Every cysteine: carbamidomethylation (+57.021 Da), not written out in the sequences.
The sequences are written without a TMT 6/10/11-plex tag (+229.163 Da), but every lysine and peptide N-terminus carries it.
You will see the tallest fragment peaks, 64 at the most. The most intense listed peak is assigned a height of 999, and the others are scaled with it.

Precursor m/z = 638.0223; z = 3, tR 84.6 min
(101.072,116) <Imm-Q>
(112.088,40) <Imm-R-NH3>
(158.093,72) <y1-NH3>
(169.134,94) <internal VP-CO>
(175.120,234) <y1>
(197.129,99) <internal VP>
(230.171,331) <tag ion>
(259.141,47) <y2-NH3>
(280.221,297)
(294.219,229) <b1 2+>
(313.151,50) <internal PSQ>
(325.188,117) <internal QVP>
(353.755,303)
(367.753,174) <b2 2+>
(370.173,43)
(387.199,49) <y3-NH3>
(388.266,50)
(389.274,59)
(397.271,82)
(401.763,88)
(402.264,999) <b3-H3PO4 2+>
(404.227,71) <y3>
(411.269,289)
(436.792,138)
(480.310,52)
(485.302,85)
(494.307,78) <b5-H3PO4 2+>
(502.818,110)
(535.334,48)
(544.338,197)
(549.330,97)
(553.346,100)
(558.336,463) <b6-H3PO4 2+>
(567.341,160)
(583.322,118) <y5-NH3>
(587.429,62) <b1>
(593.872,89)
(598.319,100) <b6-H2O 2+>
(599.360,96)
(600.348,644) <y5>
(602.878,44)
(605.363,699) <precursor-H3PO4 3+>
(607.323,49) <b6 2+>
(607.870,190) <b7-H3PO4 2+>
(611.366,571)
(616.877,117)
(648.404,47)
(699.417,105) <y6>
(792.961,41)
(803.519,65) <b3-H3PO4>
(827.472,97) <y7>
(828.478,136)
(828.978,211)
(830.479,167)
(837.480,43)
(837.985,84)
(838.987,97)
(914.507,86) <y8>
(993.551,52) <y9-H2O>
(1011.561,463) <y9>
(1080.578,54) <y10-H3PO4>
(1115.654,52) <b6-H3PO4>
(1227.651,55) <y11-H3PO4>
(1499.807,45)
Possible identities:
- KFS[+79.9663]PSQVPVQTR (confidence 0.99)
Elemental formula: C77[13C]8H141N20[15N]2O25P
Precursor error: +3.4 ppm
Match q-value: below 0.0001
Source protein: Calmodulin-regulated spectrin-associated protein 3 (Camsap3, Q80VC9)
Position in protein: 810-821
Observed mass: 1911.045 Da
Stretches of unproven order: P8-V9, Q10-T11

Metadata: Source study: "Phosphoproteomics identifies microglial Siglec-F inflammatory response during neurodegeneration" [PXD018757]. Sample species: Mus musculus. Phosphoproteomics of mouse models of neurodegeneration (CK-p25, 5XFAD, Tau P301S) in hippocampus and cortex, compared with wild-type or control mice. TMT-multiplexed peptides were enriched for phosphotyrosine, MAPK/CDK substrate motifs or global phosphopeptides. Conditions of this sample: method: TMT labelled, phosphopeptide enrichment, LC-MS/MS. Protein cleavage by trypsin. The technique used to fragment the peptides was HCD.